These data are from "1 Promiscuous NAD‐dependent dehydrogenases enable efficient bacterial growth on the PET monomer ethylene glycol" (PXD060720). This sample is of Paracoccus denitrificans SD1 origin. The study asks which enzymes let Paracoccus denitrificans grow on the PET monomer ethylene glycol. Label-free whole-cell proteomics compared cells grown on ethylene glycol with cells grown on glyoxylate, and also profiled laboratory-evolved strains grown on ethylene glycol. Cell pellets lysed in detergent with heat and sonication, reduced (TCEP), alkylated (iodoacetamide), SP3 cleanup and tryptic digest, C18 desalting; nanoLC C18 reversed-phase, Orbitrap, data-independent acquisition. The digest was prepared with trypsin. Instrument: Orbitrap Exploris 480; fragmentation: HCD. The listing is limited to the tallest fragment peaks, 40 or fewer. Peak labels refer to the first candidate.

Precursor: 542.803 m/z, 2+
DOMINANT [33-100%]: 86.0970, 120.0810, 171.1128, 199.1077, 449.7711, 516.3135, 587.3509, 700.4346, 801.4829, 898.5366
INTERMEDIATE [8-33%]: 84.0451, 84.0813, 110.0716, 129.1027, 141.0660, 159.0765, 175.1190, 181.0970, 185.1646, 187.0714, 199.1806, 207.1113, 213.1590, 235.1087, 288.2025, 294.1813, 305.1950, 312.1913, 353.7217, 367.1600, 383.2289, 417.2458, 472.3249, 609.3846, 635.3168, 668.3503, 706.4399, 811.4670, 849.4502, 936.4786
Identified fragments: 175.1190 (y1+); 288.2025 (y2+); 417.2458 (y3+); 516.3135 (y4+); 587.3509 (y5+); 294.1813 (y5++); 700.4346 (y6+); 801.4829 (y7+); 898.5366 (y8+); 449.7711 (y8++); 187.0714 (b2+); 367.1600 (b4-H2O+); 159.0765 (a2+); 171.1128 (internal AV); 181.0970 (internal PT-H2O); 199.1077 (internal PT); 312.1913 (internal PTL); 383.2289 (internal PTLA); 84.0451 (E-H2O immonium); 86.0970 (L/I immonium)
Hits:
1. ADPTLAVELR: 0.99
Modifications: none
Protein match: LPS-assembly protein LptD (lptD, A1B0G7)
Order not shown by the fragments: A1-D2